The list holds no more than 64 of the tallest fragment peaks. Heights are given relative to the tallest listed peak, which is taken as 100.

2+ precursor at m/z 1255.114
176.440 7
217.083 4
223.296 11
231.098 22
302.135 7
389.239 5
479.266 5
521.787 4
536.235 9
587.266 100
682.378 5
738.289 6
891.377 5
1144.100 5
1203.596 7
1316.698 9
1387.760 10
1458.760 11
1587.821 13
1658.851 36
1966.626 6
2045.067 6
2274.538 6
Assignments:
m/z 389.239: y_3 +IEK
m/z 1203.596: y_10
m/z 1316.698: y_11 +L
m/z 1458.760: y_13 +AA
m/z 1587.821: y_14 +E
m/z 1658.851: y_15 +A
m/z 2045.067: y_19
m/z 302.135: b_3 +TAE
m/z 536.235: b_5 +YA
m/z 738.289: b_7 +SD
Assignment: TAEYASDIAEAALNETIEEVIEK, 0.90
Mods: none
Elemental formula: C108H173N25O43
Backbone bonds with an ion: 10 of 22
Protein match: Phosphate-specific transport system accessory protein PhoU (phoU2, A0A060HLI5)
Location: 336-358
Stretches of unproven order: T1-E3, S6-D7, N14-V20, I21-K23

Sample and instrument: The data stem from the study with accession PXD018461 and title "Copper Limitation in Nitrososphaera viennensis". Organism: Nitrososphaera viennensis EN76. Sample details: strain: EN76; material: cells; treatment: copper limitation (TETA chelator); time: 13 days; extract: TRIzol protein extract. Proteins were cut into peptides with trypsin. Mass spectrometer used: Q Exactive Plus. Multiply charged fragments may be listed at their singly charged m/z, since the data were charge-deconvoluted.